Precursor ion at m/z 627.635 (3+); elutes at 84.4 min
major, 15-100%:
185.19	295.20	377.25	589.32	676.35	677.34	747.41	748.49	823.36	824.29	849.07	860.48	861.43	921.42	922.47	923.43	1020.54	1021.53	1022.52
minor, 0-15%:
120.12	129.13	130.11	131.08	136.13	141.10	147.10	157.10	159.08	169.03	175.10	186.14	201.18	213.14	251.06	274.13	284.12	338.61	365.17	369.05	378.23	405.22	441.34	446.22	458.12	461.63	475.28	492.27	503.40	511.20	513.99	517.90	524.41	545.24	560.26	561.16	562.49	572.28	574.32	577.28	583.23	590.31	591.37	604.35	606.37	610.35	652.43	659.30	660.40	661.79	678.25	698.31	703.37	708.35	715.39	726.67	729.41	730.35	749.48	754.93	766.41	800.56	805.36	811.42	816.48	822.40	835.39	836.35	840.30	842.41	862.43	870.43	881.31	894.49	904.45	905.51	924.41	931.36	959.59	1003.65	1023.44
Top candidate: KGEMN[Deamidated]FDVVIASPDAMR
Match probability: 0.95
Close rivals: none
Modifications: deamidation on N5 | Molecular formula: C80H129N21O27S2 | Calculated monoisotopic mass: 1879.8808 Da | Backbone bonds with an ion: 12 of 16 | Observed mass: 1879.883 Da | Residues the ladder does not order: K1-M4, A15-M16
Fragment ions: 120.12 (imm F), 157.10 (y1-18), 175.10 (y1), 295.20 (y5^2), 377.25 (y3), 446.22 (b4), 475.28 (y4-17), 492.27 (y4), 561.16 (b5), 572.28 (y5-17), 589.32 (y5), 590.31 (y5 isotope), 659.30 (y6-17), 676.35 (y6), 677.34 (y6 isotope), 708.35 (b6), 729.41 (y7-18), 730.35 (y7-17), 747.41 (y7), 748.49 (y7 isotope), 805.36 (b7-18), 823.36 (b7), 824.29 (b7 isotope), 860.48 (y8), 861.43 (y8 isotope), 904.45 (b8-18), 922.47 (b8), 923.43 (b8 isotope), 959.59 (y9), 1021.53 (b9), 1022.52 (b9 isotope)

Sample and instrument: The peptides come from proteins digested with trypsin. Mass spectrometer: Orbitrap Fusion. Fragmentation method: HCD. Fragment m/z values are accurate only to about 0.5.